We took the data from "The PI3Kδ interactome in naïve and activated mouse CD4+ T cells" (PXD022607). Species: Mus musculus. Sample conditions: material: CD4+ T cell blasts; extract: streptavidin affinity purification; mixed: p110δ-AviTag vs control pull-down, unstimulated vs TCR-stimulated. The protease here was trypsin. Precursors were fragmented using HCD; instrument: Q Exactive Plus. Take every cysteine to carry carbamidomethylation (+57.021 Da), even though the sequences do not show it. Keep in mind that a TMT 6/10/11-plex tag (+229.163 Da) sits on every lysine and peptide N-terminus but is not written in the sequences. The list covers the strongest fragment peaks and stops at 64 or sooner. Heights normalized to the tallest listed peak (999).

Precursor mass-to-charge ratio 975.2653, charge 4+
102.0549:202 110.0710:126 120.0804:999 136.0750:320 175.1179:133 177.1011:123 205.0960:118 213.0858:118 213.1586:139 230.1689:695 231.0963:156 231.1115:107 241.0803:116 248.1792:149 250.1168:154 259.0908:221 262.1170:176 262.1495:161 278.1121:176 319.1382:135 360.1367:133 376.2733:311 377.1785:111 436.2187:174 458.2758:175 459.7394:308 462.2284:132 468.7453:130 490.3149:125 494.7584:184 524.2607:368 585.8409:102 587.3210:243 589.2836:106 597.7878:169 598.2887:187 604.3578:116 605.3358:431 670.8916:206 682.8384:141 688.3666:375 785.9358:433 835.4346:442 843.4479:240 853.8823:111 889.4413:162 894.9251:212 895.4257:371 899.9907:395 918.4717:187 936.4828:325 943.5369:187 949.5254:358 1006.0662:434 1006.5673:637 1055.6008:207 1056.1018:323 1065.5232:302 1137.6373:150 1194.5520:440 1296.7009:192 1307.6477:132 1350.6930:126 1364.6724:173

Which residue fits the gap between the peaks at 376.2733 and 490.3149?
The gap amounts to 114.0416; the matching residue is asparagine (N) at residue mass 114.0429.

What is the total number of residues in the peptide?
A total of 30 residues.

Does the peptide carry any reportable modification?
No.

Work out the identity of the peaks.
imm(F) = 120.08 | intact tag = 230.17 | y16 2+ isotope = 1006.57 | b5 = 835.43 | y16 2+ = 1006.07 | y12 2+ = 785.94 | y14 2+ = 899.99 | b4 = 688.37 | y15 2+ = 949.53 | b6 = 936.48 | y17 2+ isotope = 1056.10 | imm(Y) = 136.08 | y1 = 376.27 | b7 = 1065.52 | b3 = 587.32 | y13 2+ = 843.45 | EE internal = 259.09 | y17 2+ = 1055.60 | y10 2+ = 670.89 | imm(E) = 102.05 | y6 = 943.54 | b6-H2O = 918.47 | FN internal = 262.12 | NY internal = 278.11 | b2 = 458.28 | b10 = 1364.67 | ET internal = 231.10 | NY-CO internal = 250.12 | VL internal = 213.16 | GFN internal = 319.14 | EET internal = 360.14 | b9 = 1307.65 | y2 = 490.31 | GF-CO internal = 177.10 | GF internal = 205.10 | ET-H2O internal = 213.09 | EE-H2O internal = 241.08 | y3 = 604.36 | NYV internal = 377.18 | y8 2+ = 585.84

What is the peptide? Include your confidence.
1. VEETFTEELGFNYVLVIDTEGLRAPELNNK - 99%

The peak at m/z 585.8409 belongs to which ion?
m/z 585.8409: y8 2+, the last 8 residues (RAPELNNK), charge 2+.

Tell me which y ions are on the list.
y1, y2, y3, y6, y8, y10, y12, y13, y14, y15, y16 and y17.